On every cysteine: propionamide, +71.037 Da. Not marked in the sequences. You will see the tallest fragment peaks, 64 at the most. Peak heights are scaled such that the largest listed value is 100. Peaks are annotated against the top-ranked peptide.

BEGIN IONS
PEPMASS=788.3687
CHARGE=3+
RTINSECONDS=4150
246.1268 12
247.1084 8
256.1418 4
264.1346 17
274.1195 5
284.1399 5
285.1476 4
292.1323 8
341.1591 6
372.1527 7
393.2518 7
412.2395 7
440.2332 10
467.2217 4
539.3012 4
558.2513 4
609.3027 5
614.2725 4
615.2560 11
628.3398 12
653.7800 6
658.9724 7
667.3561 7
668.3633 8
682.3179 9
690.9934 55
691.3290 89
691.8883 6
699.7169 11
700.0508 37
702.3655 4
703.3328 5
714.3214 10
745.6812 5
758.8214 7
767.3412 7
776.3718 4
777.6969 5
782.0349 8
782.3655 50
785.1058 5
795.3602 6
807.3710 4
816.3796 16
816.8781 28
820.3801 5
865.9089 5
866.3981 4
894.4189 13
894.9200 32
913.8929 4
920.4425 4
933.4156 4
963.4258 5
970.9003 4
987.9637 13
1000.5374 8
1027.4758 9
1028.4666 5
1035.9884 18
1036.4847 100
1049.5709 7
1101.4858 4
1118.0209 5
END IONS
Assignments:
ion	m/z
y3 +FVK	393.2518
y5 +CD	682.3179
y7 +NH	933.4156
y7^2	467.2217
y10^2 +EN[Deamidated]E	653.7800
y12^2 +QV	767.3412
y13^2 +V	816.8781
y14^2 +V	866.3981
y15^2 +G	894.9200
y16^2 +W	987.9637
y16^3	658.9724
y17^2 +P	1036.4847
y17^3	691.3290
y18^2 +Y	1118.0209
y18^3	745.6812
b2 +QY	292.1323
y4-NH3^2	246.1268
y12-NH3^2	758.8214
y17-H2O^2	1027.4758
b2-H2O	274.1195
b3-NH3	372.1527
b5-H2O	614.2725
b5-NH3	615.2560
b6-NH3	714.3214
a2	264.1346
precursor-H2O^3	782.3655
int(PW)	284.1399
int(PWGV)	440.2332
int(PWGVV)	539.3012
int(PWGVVQ)	667.3561
ID: QYPWGVVQVEN[Deamidated]ENHCDFVK
P(correct): 75%
Other possibilities: QYPWGVVQ[Deamidated]VENENHCDFVK 10%; QYPWGVVQVENEN[Deamidated]HCDFVK 10%
Same sequence; the site is what is uncertain.

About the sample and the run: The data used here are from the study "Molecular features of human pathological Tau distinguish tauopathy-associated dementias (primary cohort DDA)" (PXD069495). The material is from Homo sapiens. Experimental condition: material: cerebral cortex; clinical group: Alzheimer disease; extract: sarkosyl-insoluble fraction. The proteins had been digested by trypsin. Acquisition instrument: timsTOF Pro.